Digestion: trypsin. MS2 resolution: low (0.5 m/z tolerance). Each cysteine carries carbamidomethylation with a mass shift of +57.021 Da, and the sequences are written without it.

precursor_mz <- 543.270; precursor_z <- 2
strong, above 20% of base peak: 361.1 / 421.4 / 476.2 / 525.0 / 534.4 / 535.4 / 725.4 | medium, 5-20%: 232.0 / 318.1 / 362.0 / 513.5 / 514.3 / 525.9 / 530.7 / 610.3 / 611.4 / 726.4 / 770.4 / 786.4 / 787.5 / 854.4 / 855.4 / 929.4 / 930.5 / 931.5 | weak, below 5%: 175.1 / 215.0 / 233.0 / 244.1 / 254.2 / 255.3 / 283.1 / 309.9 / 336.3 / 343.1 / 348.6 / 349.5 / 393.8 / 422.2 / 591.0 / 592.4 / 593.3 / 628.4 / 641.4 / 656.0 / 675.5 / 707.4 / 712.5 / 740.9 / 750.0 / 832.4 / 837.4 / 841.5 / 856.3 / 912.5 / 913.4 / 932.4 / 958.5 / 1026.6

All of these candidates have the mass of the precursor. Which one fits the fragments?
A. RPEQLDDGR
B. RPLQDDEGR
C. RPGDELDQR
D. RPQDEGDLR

Selected: B, RPLQDDEGR.

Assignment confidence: secure, 99%
Matched peaks: 175.1 is y1, 232.0 is y2, 361.1 is y3, 476.2 is y4, 832.4 is y7, 929.4 is y8, 254.2 is b2, 610.3 is b5, 725.4 is b6, 854.4 is b7, 343.1 is y3-18, 592.4 is b5-18, 707.4 is b6-18, 837.4 is b7-17, 534.4 is p-18^2, 362.0 is y3 M+1, 611.4 is b5 M+1, 726.4 is b6 M+1, 855.4 is b7 M+1, 930.5 is y8 M+1